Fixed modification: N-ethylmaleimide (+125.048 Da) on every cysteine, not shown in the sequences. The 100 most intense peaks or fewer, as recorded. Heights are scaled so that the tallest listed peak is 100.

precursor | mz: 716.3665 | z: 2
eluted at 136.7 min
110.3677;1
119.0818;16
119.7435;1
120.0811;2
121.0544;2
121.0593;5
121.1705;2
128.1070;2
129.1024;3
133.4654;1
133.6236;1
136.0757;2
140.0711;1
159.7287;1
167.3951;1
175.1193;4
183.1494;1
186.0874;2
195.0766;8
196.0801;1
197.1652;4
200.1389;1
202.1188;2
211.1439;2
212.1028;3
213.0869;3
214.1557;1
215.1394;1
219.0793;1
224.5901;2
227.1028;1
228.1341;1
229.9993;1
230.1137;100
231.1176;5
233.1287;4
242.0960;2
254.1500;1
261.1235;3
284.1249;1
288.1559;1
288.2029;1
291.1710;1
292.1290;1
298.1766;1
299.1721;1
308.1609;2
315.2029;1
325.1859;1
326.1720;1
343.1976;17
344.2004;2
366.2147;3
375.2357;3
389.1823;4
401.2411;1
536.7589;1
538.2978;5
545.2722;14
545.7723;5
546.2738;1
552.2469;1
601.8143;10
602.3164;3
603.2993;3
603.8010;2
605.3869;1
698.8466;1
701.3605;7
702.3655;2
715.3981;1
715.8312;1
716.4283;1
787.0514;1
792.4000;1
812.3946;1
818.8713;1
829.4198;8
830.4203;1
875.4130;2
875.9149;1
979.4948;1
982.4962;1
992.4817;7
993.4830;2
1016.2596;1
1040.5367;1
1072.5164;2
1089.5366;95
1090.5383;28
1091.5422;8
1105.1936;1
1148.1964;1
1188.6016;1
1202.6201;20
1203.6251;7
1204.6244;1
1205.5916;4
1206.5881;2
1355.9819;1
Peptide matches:
1. TQLPYQYYSLR	99%
Mods: none
Chemical formula: C67H98N16O19
Mass error: -0.7 ppm
Bond coverage: 9 of 10
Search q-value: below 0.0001
Protein: Transmembrane 9 superfamily member (TM9SF4, Q9V3N6)
Taxon: Drosophila melanogaster
Annotation:
| m/z | ion |
|---|---|
| 136.08 | immonium Y |
| 175.12 | y1 |
| 183.15 | internal LP-CO |
| 202.12 | a2 |
| 211.14 | internal LP |
| 212.10 | b2-H2O |
| 213.09 | b2-NH3 |
| 230.11 | b2 |
| 231.12 | b2 iso1 |
| 233.13 | internal PY-CO |
| 261.12 | internal PY |
| 288.20 | y2 |
| 292.13 | internal YQ |
| 315.20 | a3 |
| 325.19 | b3-H2O |
| 326.17 | b3-NH3 |
| 343.20 | b3 |
| 344.20 | b3 iso1 |
| 375.24 | y3 |
| 389.18 | internal PYQ |
| 536.76 | y8-NH3²⁺ |
| 538.30 | y4 |
| 545.27 | y8²⁺ |
| 545.77 | y8²⁺ iso1 |
| 546.27 | y8²⁺ iso2 |
| 552.25 | internal PYQY |
| 601.81 | y9²⁺ |
| 602.32 | y9²⁺ iso1 |
| 701.36 | y5 |
| 702.37 | y5 iso1 |
| 812.39 | y6-NH3 |
| 829.42 | y6 |
| 830.42 | y6 iso1 |
| 992.48 | y7 |
| 993.48 | y7 iso1 |
| 1072.52 | y8-NH3 |
| 1089.54 | y8 |
| 1090.54 | y8 iso1 |
| 1091.54 | y8 iso2 |
| 1202.62 | y9 |
| 1203.63 | y9 iso1 |
| 1204.62 | y9 iso2 |

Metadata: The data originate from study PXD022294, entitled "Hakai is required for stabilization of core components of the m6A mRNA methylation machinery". Sample: Drosophila melanogaster. The sample: strain: S2R+; material: cells; genotype: control knockdown (lacZ dsRNA). Protease: trypsin. Spectra from Q Exactive Plus, fragmentation method HCD.